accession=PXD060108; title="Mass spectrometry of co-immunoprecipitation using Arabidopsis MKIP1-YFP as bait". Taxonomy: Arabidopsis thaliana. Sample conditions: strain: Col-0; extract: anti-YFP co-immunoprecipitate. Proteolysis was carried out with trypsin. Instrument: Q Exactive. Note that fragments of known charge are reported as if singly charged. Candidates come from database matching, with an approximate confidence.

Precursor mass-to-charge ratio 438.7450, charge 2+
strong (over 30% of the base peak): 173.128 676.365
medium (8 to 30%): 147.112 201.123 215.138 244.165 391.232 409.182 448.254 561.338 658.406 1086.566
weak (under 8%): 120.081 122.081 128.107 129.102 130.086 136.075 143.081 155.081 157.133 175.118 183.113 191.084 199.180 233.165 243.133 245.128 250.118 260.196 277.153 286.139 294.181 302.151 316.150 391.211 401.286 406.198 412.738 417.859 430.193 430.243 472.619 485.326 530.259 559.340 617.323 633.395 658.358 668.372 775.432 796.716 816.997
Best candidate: TVDLGPFK (prob. 0.99)
PTMs: none
Mass error: +0.2 ppm
Explained intensity: 70%
Fragment assignments: 120.081: F immonium, 129.102: y1-H2O, 130.086: y1-NH3, 147.112: y1, 155.081: internal GP, 173.128: a2, 183.113: b2-H2O, 201.123: b2, 245.128: internal PF, 277.153: y2-NH3, 286.139: internal DLG, 294.181: y2, 302.151: internal GPF, 316.150: b3, 391.232: y3, 430.243: y4-H2O, 448.254: y4, 561.338: y5, 658.358: y6-H2O, 676.365: y6, 775.432: y7